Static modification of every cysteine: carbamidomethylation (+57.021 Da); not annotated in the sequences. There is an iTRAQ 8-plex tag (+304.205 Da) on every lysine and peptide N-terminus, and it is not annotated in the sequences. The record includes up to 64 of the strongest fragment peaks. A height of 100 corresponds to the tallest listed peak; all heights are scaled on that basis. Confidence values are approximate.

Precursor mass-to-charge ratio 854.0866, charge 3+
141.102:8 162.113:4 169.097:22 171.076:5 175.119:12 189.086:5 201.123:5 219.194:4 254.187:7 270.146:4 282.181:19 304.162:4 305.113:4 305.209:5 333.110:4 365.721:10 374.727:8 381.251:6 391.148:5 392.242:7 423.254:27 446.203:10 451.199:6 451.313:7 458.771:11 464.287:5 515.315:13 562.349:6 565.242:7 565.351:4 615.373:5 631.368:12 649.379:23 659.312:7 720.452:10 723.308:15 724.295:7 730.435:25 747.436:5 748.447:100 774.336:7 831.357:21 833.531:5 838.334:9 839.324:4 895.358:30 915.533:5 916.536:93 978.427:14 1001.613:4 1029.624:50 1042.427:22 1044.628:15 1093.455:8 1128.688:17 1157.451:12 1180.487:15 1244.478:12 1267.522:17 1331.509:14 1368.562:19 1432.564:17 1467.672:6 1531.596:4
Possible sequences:
  SLGSVPAIVTSSDFGN[Deamidated]SANM[Oxidation]ER: high
Modifications: deamidation on N16 and oxidation on M20; Molecular formula: C100[13C]7H174N29[15N]O40S; Calculated mass: 2559.2430 Da; Intensity explained: 79%; Bond coverage: 18 of 21; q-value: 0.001; Protein match: Heat shock protein 90 (PTTT1_LOCUS36965, A0A8J9SS28); Protein's organism: Phaeodactylum tricornutum; Order not shown by the fragments: L2-G3, P6-A7, S17-A18
Peak annotations:
141.102,PA-CO internal
169.097,PA internal
171.076,TS-H2O internal
175.119,y1
189.086,TS internal
201.123,VT internal
282.181,PAI internal
304.162,y2
381.251,VPAI internal
391.148,TSSD internal
392.242,b1
451.199,y3
562.349,b3
565.242,y4
631.368,b4-H2O
649.379,b4
659.312,y6-CH4SO
720.452,a5
723.308,y6
730.435,b5-H2O
748.447,b5
774.336,y7-CH4SO
831.357,y8-CH4SO
838.334,y7
895.358,y8
916.536,b7
978.427,y9-CH4SO
1029.624,b8
1042.427,y9
1093.455,y10-CH4SO
1128.688,b9
1157.451,y10
1180.487,y11-CH4SO
1244.478,y11
1267.522,y12-CH4SO
1331.509,y12
1368.562,y13-CH4SO
1432.564,y13

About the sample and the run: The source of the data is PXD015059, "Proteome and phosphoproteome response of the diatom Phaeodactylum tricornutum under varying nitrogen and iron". Sample from Phaeodactylum tricornutum. The proteins had been digested by trypsin. For these measurements the instrument was LTQ Orbitrap Velos.